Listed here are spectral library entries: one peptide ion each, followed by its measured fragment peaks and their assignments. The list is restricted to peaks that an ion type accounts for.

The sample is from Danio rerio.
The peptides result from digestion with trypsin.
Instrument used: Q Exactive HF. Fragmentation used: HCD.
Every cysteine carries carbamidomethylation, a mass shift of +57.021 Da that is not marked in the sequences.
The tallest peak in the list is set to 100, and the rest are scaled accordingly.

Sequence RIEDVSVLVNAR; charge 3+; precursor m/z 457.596
158.093	8	y1-NH3
175.119	22	y1
286.681	10	y5²⁺
343.175	9	y3-NH3
360.199	41	y3
459.268	94	y4
514.262	67	b4
572.352	100	y5
613.329	21	b5
671.421	20	y6
682.354	60	b6-H2O
700.362	51	b6
758.452	14	y7
771.434	20	a7
781.414	8	b7-H2O
799.433	40	b7
912.518	10	b8
Chance of being right: 99%

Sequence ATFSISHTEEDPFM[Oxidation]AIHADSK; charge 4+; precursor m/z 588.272
110.072	24	imm H
120.081	100	imm F
129.103	61	y1-H2O
130.087	15	y1-NH3
145.097	28	a2
147.113	26	y1
173.092	25	b2
175.087	16	y3²⁺
234.146	40	y2
420.212	12	y4
557.265	20	y5
566.776	23	y10²⁺
572.274	8	prec-CH4SO⁴⁺
670.348	13	y6
741.387	14	y7
888.428	8	y8
Chance of being right: 99%

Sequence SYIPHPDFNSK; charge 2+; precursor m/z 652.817
110.072	13	imm H
120.082	32	imm F
129.103	37	y1-H2O
130.087	13	y1-NH3
136.077	17	imm Y
147.113	23	y1
207.125	12	internal-PH-CO
223.108	49	a2
235.119	43	internal-PH
251.103	67	b2
422.703	20	y7²⁺
471.229	34	y8²⁺
495.260	13	y4
527.766	7	y9²⁺
689.322	9	y6-H2O
707.336	100	y6
941.453	79	y8
Chance of being right: 99%